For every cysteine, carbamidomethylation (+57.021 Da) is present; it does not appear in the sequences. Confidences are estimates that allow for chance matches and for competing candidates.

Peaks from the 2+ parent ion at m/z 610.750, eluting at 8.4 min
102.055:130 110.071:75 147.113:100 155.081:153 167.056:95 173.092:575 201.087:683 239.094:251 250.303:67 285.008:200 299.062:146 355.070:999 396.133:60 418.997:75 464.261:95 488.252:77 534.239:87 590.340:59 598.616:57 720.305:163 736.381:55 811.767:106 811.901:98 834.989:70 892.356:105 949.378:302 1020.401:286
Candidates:
1) AEAGGDGEEEEK (secure, 99%)
Modifications: none
Formula: C47H73N13O25
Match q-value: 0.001
Precursor neutral mass: 1219.485 Da
Ion assignments: 201.087 is b2, 173.092 is a2, 949.378 is y9, 1020.401 is y10, 720.305 is y6, 102.055 is E immonium, 892.356 is y8, 147.113 is y1, 534.239 is y4

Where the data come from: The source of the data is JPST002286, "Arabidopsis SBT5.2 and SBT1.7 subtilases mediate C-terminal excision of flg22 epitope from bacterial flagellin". The sample: organism: Arabidopsis thaliana; strain: Columbia; material: leaf apoplastic fluid; genotype: wild type; extract: Lys-C/trypsin digest. Cleaved with trypsin. Mass spectrometer Q Exactive, fragmentation HCD.